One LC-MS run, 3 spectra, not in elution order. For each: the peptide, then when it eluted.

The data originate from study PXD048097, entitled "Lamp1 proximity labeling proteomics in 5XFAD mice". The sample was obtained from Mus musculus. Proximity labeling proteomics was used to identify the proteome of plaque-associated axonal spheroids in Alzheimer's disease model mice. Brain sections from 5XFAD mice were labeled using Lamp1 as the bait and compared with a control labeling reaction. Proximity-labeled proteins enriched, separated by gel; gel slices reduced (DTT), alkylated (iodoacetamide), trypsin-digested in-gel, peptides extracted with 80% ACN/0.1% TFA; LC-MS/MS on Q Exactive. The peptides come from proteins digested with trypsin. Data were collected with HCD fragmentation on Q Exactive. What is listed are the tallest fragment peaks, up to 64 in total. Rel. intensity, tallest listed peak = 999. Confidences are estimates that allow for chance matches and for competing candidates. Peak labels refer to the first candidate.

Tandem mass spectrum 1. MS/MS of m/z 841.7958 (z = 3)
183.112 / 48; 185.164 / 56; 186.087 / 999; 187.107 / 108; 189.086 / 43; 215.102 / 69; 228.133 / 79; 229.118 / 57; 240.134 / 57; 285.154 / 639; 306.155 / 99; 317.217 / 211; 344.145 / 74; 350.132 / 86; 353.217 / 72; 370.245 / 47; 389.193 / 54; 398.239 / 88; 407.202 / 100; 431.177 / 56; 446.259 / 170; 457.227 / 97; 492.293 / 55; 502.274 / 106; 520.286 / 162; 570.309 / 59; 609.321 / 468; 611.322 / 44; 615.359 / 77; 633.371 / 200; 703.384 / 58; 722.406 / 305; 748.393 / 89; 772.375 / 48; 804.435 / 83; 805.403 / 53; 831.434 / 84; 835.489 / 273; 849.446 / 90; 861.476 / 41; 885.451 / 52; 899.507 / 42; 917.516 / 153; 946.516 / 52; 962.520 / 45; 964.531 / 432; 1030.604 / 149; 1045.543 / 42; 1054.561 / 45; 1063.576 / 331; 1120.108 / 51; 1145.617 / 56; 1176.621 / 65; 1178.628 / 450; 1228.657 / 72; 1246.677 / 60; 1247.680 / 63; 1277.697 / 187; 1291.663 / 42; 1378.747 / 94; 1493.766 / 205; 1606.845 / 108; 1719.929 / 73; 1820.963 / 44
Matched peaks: 317.217 [y3 +GIK]; 446.259 [y4 +E]; 609.321 [y5 +Y]; 722.406 [y6 +I]; 835.489 [y7 +L]; 964.531 [y8 +E]; 1178.628 [y10 +DV]; 1277.697 [y11 +V]; 1378.747 [y12 +T]; 1493.766 [y13 +N[Deamidated]]; 1606.845 [y14 +L]; 1719.929 [y15 +L]; 1820.963 [y16 +T]; 1063.576 [y19^2+ +PAH]; 1120.108 [y20^2+ +L]; 186.087 [b2 +GQ]; 285.154 [b3 +V]; 398.239 [b4 +L]; 703.384 [b7 +PAH]; 804.435 [b8 +T]; 917.516 [b9 +L]; 1030.604 [b10 +L]; 1145.617 [b11 +N[Deamidated]]; 1246.677 [b12 +T]; 946.516 [y8-H2O]; 1054.561 [y19-H2O^2+]; 899.507 [b9-H2O]; 1228.657 [b12-H2O]; 370.245 [a4]; 187.107 [internal VD-CO]; 215.102 [internal VD]; 228.133 [internal QV]; 229.118 [internal LN[Deamidated]]; 306.155 [internal PAH]; 344.145 [internal DVE]; 350.132 [internal YEG]; 407.202 [internal PAHT]; 431.177 [internal N[Deamidated]TVD]; 457.227 [internal DVEL]; 520.286 [internal PAHTL]; 633.371 [internal PAHTLL]; 1247.680 [b12 iso1]
Peptide candidates:
1) GQVLPAHTLLN[Deamidated]TVDVELIYEGIK | 99%
Retention time: 158.6 min

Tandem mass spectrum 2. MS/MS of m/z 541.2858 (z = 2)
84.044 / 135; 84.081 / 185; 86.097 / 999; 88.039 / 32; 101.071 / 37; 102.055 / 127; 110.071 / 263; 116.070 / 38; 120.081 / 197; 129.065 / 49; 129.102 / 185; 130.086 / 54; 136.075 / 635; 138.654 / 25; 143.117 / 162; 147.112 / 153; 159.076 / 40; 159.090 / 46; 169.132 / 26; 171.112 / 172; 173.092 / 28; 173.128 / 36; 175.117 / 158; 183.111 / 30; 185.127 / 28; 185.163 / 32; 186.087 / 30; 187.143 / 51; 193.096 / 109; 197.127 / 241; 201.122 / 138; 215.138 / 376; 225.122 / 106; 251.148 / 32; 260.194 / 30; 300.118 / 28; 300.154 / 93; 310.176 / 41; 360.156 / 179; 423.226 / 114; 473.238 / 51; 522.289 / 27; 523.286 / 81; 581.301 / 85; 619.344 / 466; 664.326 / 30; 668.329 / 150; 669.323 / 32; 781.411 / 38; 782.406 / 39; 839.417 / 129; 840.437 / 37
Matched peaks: 147.112 [y1 +K]; 260.194 [y2 +I]; 423.226 [y3 +M[Dioxidation]]; 522.289 [y4 +V]; 619.344 [y5 +P]; 310.176 [y5^2+]; 782.406 [y6 +Y]; 839.417 [y7 +G]; 300.154 [b3 +EIG]; 129.102 [y1-H2O]; 130.086 [y1-NH3]; 225.122 [b2-H2O]; 102.055 [a1]; 215.138 [a2]; 143.117 [internal IG-CO]; 169.132 [internal PV-CO]; 171.112 [internal IG]; 197.127 [internal PV]; 360.156 [internal PVM[Dioxidation]]; 473.238 [internal PVM[Dioxidation]I]; 84.044 [imm(E-H2O)]; 84.081 [imm(K-NH3)]; 86.097 [imm(L/I)]; 136.075 [imm(Y)]
Peptide candidates:
1) EIGYPVM[Dioxidation]IK | 90%
Retention time: 89.6 min

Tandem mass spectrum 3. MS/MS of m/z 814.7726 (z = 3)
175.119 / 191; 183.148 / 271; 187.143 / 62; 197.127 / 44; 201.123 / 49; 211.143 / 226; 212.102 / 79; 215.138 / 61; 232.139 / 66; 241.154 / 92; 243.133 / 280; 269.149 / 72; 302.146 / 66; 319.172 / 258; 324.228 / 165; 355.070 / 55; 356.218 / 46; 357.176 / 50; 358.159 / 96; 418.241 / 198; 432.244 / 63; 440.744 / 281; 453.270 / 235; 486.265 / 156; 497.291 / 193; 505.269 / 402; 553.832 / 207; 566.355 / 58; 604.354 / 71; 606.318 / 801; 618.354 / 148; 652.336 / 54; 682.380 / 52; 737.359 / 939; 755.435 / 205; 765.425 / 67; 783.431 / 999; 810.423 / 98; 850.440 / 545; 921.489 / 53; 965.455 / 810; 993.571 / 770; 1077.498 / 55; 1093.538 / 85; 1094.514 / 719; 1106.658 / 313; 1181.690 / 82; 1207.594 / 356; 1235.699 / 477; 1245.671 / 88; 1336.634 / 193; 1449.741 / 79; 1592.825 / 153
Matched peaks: 175.119 [y1 +R]; 232.139 [y2 +G]; 319.172 [y3 +S]; 418.241 [y4 +V]; 505.269 [y5 +S]; 606.318 [y6 +T]; 737.359 [y7 +M]; 850.440 [y8 +I]; 965.455 [y9 +D]; 1094.514 [y10 +Q[Deamidated]]; 1207.594 [y11 +L]; 1336.634 [y12 +E]; 1449.741 [y13 +L]; 215.138 [b2 +TL]; 486.265 [b4 +RD]; 783.431 [b7 +PSL]; 440.744 [b8^2+ +P]; 993.571 [b9 +L]; 497.291 [b9^2+]; 1106.658 [b10 +L]; 553.832 [b10^2+]; 1235.699 [b11 +E]; 618.354 [b11^2+]; 1592.825 [b14 +LQ[Deamidated]D]; 302.146 [y3-NH3]; 1077.498 [y10-NH3]; 921.489 [y17-H2O^2+]; 197.127 [b2-H2O]; 652.336 [b6-H2O]; 765.425 [b7-H2O]; 187.143 [a2]; 755.435 [a7]; 183.148 [internal LP-CO]; 201.123 [internal SL]; 211.143 [internal LP]; 243.133 [internal LE]; 324.228 [internal LPL]; 356.218 [internal LLE]; 358.159 [internal LQ[Deamidated]D]; 453.270 [internal PLLE]; 566.355 [internal PLLEL]
Peptide candidates:
1) TLRDPSLPLLELQ[Deamidated]DIMTSVSGR | 98%
Retention time: 167.7 min